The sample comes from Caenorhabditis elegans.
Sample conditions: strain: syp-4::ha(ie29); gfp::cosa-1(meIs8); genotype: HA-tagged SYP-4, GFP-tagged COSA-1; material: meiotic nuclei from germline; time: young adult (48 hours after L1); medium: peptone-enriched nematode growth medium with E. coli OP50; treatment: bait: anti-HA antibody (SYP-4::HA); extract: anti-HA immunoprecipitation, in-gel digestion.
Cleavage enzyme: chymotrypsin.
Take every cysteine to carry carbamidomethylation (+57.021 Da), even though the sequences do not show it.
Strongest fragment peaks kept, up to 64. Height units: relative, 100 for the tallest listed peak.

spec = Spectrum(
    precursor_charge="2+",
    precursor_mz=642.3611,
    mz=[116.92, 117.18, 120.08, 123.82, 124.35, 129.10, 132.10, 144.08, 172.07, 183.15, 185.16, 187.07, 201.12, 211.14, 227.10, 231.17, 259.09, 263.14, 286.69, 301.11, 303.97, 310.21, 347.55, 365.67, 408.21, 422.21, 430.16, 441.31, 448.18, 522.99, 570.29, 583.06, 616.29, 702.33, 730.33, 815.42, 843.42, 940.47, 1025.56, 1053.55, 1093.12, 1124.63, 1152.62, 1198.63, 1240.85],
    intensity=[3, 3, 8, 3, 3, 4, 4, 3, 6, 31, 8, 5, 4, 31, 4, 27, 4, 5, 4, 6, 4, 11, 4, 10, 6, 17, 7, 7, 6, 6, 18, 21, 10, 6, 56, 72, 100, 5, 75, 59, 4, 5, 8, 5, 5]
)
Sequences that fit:
  ARVCENIPIVL | firm
Formula: C56H98N16O16S
Calculated mass: 1282.7067 Da
Bonds covered: 6 of 10
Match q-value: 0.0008
Order not fixed by the main ion series: A1-E5
Identified fragments: [(132.10, "y1 +L"), (231.17, "y2 +V"), (441.31, "y4 +PI"), (616.29, "b5"), (730.33, "b6 +N"), (365.67, "b6^2"), (843.42, "b7 +I"), (422.21, "b7^2"), (940.47, "b8 +P"), (1053.55, "b9 +I"), (1152.62, "b10 +V"), (702.33, "a6"), (815.42, "a7"), (1025.56, "a9"), (1124.63, "a10"), (183.15, "int IP-CO"), (211.14, "int IP"), (310.21, "int PIV")]